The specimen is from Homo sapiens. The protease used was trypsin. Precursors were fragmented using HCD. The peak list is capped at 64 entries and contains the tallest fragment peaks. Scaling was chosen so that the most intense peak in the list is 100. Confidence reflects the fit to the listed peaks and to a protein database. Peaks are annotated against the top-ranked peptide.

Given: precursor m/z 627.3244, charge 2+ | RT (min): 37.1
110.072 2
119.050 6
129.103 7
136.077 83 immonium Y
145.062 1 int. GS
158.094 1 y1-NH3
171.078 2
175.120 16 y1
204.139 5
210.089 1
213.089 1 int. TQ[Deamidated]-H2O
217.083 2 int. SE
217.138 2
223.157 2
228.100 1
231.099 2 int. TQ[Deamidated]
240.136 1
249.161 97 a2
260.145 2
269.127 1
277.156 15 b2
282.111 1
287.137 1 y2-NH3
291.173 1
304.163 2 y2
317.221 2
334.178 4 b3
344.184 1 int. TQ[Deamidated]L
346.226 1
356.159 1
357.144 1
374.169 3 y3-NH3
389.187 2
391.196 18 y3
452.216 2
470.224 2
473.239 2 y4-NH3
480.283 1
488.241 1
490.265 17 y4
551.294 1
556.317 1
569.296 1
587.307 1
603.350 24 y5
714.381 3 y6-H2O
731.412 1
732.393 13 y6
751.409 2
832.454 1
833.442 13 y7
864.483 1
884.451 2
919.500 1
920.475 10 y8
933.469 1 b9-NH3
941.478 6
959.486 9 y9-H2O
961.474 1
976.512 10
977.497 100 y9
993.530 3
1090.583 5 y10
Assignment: YLGSTQ[Deamidated]LVSER (prob. 99%)
Modifications: deamidation on Q6
Chemical formula: C54H88N14O20
Theoretical neutral mass: 1252.6299 Da
Matched intensity: 84%
Protein: Amyloid-beta A4 precursor protein-binding family A member 3 (APBA3, O96018)
Protein positions: 225-235
Species: Homo sapiens
Observed mass: 1252.634 Da